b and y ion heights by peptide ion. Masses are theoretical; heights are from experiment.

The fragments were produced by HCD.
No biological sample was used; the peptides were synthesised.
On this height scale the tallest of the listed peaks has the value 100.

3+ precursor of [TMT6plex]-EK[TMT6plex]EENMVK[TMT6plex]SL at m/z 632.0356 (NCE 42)
132.102 3 y1
219.134 4 y2
358.739 9 b2++
359.213 25 b1
423.260 27 b3++
487.782 30 b4++
544.803 100 b5++
576.392 46 y3
610.323 53 b6++
659.857 21 b7++
675.460 19 y4
716.471 2 b2
768.447 10 y9++
806.501 10 y5
845.513 5 b3
920.544 9 y6
974.556 3 b4
1049.586 5 y7
1088.599 14 b5
1178.629 5 y8
1219.639 9 b6
1318.708 5 b7

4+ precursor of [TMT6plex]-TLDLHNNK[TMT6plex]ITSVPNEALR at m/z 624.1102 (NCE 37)
175.119 12 y1
288.203 2 y2
331.218 4 b1
350.193 17 y6++
359.240 8 y3
405.240 17 b5++
444.302 5 b2
462.261 11 b6++
465.610 34 b8+++
488.283 8 y4
503.305 15 b9+++
519.282 10 b7++
536.987 5 b10+++
559.329 100 b3
562.323 1 y13+++
565.998 7 b11+++
599.021 3 b12+++
602.326 15 y5
608.009 6 y14+++
645.704 5 y15+++
672.413 38 b4
697.911 3 b8++
699.378 63 y6
728.938 8 y11++
754.453 2 b9++
785.959 13 y12++
798.447 5 y7
804.977 2 b10++
809.472 3 b5
842.981 31 y13++
848.493 5 b11++
885.479 12 y8
898.028 2 b12++
911.510 2 y14++
986.527 16 y9
1099.611 5 y10

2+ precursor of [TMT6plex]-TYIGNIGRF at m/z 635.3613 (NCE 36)
166.086 10 y1
322.187 4 y2
331.218 36 b1
379.209 7 y3
492.293 7 y4
494.281 50 b2
552.822 36 b8++
606.336 6 y5
607.365 39 b3
663.357 31 y6
664.387 42 b4
776.441 22 y7
778.430 100 b5
891.514 17 b6
939.505 36 y8
948.535 18 b7

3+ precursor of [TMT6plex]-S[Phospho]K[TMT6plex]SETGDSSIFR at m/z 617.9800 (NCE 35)
175.119 85 y1
322.187 11 y2
377.717 7 b2++
397.169 12 b1
421.233 5 b3++
435.271 4 y3
485.754 12 b4++
522.303 10 y4
609.336 100 y5
622.302 16 b7++
665.818 6 b8++
709.334 6 b9++
724.362 5 y6
728.386 27 y11++
781.384 25 y7
839.410 7 b11++
882.432 26 y8
1011.474 9 y9
1098.506 11 y10

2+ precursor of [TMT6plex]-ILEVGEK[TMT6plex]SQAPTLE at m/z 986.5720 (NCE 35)
148.060 5 y1
261.145 14 y2
343.254 74 b1
362.192 4 y3
456.338 34 b2
459.245 28 y4
530.282 7 y5
585.381 62 b3
614.389 17 b7++
657.905 21 b8++
684.449 22 b4
721.935 94 b9++
741.471 8 b5
757.453 100 b10++
805.980 10 b11++
856.503 39 b12++
870.513 14 b6
913.045 17 b13++
1102.631 6 y8
1227.771 4 b7
1288.695 10 y10
1314.803 4 b8
1387.763 4 y11
1442.862 8 b9
1513.899 4 b10

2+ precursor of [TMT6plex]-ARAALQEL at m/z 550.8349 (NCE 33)
132.102 11 y1
261.145 4 y2
300.195 5 b4++
301.207 2 b1
356.737 12 b5++
389.203 3 y3
420.766 49 b6++
457.308 2 b2
485.288 100 b7++
528.346 4 b3
599.383 3 b4
712.467 8 b5
800.462 1 y7
840.525 9 b6
969.568 3 b7

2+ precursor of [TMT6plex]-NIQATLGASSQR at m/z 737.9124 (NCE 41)
175.119 46 y1
303.178 9 y2
344.213 100 b1
390.210 7 y3
457.297 34 b2
477.242 6 y4
548.279 4 y5
585.356 37 b3
605.300 12 y6
656.393 23 b4
718.384 9 y7
757.441 21 b5
819.432 9 y8
870.525 5 b6
890.469 13 y9
927.546 10 b7
998.583 4 b8
1018.528 13 y10
1085.615 1 b9
1131.612 8 y11
1300.706 5 b11

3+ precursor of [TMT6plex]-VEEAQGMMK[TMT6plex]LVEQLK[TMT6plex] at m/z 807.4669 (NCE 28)
329.239 33 b1
376.276 67 y1
458.281 33 b2
617.418 33 y3
731.894 67 b9++
746.461 67 y4
788.436 100 b10++
837.970 100 b11++
902.491 33 b12++